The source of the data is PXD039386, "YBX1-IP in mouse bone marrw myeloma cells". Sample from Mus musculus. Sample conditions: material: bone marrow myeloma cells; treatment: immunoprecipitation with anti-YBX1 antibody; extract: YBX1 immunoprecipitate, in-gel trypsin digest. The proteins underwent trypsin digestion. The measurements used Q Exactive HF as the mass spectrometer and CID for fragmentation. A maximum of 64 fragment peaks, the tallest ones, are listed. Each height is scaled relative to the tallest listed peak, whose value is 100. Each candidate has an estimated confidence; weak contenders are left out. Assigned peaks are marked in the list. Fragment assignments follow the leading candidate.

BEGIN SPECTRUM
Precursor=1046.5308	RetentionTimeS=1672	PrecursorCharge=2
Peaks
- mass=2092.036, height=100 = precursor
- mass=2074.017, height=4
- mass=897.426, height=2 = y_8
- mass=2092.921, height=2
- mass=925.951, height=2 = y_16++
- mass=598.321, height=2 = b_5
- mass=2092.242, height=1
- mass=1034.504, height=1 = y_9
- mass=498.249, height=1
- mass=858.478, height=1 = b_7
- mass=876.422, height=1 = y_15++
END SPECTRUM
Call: LQVEQFLAEHGSEYQSVK (90%)
Mods: none
Formula: C93H142N24O31
Precursor error: +9.4 ppm
Backbone bonds with an ion: 6 of 17
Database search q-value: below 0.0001
Observed mass: 2091.047 Da